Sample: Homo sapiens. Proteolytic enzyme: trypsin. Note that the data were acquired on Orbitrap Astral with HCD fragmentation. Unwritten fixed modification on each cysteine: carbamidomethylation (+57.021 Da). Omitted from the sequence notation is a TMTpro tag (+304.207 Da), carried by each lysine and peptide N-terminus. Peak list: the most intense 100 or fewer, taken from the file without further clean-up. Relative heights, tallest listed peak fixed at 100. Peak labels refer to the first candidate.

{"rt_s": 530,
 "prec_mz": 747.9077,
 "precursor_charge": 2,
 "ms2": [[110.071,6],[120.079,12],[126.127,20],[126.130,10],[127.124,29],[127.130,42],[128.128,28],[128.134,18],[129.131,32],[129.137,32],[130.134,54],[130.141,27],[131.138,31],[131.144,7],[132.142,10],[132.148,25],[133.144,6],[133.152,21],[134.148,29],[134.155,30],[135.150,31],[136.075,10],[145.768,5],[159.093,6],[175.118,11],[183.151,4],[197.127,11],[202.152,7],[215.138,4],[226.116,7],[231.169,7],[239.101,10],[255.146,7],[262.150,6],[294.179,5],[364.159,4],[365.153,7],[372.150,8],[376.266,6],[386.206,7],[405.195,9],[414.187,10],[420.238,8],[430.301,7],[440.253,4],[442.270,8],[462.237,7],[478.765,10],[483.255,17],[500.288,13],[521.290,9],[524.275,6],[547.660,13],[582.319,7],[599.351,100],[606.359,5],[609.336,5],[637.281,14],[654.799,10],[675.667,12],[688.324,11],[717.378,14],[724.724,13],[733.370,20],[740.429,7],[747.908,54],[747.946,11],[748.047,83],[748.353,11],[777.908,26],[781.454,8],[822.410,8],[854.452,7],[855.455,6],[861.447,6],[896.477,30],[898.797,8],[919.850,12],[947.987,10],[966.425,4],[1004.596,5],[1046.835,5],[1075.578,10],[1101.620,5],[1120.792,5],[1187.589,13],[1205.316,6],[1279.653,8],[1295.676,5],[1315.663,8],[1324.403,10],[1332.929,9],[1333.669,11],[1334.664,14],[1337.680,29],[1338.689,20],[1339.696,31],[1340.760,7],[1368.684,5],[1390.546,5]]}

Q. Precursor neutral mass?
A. Using (m/z − 1.00728) × 2, the mass is 1493.801 Da.

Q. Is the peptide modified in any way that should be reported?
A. None.

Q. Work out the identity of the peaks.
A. y5+ 599.351; tag reporter 130.134; precursor++ 747.908; tag reporter 127.130; tag reporter 129.131; tag reporter 129.137; tag reporter 131.138; tag reporter 135.150; tag reporter 134.155; b5+ 896.477; tag reporter 134.148; tag reporter 127.124; tag reporter 128.128; tag reporter 130.141; tag reporter 132.148; tag reporter 133.152; tag reporter 126.127; tag reporter 128.134; y4-NH3+ 483.255; y4+ 500.288; immonium F 120.079; y1+ 175.118; y9+ 1075.578; y8-H2O++ 478.765; tag reporter 132.142; tag reporter 126.130; b2+ 521.290; b1+ 420.238; b4+ 781.454; y3-NH3+ 386.206; tag reporter 131.144; y5-NH3+ 582.319; y7+ 861.447; tag reporter 133.144

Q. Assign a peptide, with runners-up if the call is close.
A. DTIFDVPVER (0.99)

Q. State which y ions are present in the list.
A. y1, y4, y5, y7 and y9.

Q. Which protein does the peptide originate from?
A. Gamma-butyrobetaine dioxygenase (BBOX1, O75936), residues 297 to 306.